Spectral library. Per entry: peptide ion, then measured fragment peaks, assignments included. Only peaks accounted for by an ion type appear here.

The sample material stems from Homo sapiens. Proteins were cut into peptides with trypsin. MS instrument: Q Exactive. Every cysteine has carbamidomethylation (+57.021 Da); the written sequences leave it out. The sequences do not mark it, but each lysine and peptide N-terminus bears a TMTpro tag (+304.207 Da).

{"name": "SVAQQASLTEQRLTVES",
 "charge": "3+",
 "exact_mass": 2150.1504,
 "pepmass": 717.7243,
 "mz": [392.245, 463.319, 473.307, 491.313, 562.350, 690.409, 704.390, 802.439, 818.467, 832.450, 858.979, 889.505, 909.503, 961.491, 976.538, 1062.540, 1157.614, 1175.620, 1262.658, 1333.696],
 "intensity": [13, 4, 7, 74, 88, 89, 18, 14, 24, 19, 12, 19, 21, 40, 21, 100, 26, 23, 54, 27],
 "annotation": ["b1", "a2", "b2-H2O", "b2", "b3", "b4", "y6", "b12²⁺", "b5", "y7", "b13²⁺", "b6", "b14²⁺", "y8", "b7", "y9", "y10-H2O", "y10", "y11", "y12"]}
Reliability: 99%

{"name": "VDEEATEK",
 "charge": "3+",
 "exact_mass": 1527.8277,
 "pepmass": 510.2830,
 "mz": [305.214, 404.282, 451.322, 519.310, 562.352, 580.361, 648.351, 681.409, 777.393, 848.431],
 "intensity": [19, 20, 92, 35, 9, 57, 65, 36, 100, 37],
 "annotation": ["tag ion", "b1", "y1", "b2", "y2-H2O", "y2", "b3", "y3", "b4", "b5"]}
Reliability: 99%